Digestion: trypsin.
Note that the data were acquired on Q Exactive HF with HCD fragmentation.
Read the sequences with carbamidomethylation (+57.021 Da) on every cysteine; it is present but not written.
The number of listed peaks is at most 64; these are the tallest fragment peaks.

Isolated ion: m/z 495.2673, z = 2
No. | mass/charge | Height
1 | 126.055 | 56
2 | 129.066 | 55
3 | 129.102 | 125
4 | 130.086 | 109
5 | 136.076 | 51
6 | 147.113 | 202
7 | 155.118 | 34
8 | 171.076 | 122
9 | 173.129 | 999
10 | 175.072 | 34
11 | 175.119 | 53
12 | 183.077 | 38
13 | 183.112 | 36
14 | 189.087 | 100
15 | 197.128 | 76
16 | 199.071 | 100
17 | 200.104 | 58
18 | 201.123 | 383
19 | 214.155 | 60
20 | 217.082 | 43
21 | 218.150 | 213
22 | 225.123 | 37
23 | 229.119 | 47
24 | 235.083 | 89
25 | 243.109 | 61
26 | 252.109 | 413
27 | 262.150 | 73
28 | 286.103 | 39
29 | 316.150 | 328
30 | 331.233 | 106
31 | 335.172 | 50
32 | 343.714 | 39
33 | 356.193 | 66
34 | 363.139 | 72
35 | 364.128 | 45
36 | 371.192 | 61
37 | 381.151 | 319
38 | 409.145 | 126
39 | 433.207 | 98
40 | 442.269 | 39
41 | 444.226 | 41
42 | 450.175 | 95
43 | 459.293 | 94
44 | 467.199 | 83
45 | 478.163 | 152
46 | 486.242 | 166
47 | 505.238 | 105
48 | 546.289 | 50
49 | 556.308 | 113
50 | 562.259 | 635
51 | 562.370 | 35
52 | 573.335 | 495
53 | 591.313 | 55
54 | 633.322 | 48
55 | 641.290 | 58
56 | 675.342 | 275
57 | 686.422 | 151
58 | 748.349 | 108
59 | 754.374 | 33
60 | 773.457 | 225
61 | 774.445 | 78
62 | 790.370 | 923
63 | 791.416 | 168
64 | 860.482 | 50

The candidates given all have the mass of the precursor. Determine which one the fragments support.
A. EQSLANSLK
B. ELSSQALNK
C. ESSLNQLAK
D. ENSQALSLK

Choose C, ESSLNQLAK.

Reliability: near certain, 99%
Fragment annotation: 129.10 y1-H2O+; 130.09 y1-NH3+; 147.11 y1+; 189.09 a2+; 199.07 b2-H2O+; 201.12 y2-NH3+; 217.08 b2+; 218.15 y2+; 286.10 b3-H2O+; 331.23 y3+; 343.71 y6++; 356.19 int LNQ; 442.27 y4-NH3+; 459.29 y4+; 556.31 y5-NH3+; 573.34 y5+; 641.29 b6-H2O+; 686.42 y6+; 754.37 b7-H2O+; 773.46 y7+; 860.48 y8+
Likely also present: SIDLGGGESR, 2+, precursor 495.75. Ions: 175.12 y1+; 262.15 y2+; 316.15 b3+; 505.24 y5+; 562.26 y6+; 675.34 y7+; 790.37 y8+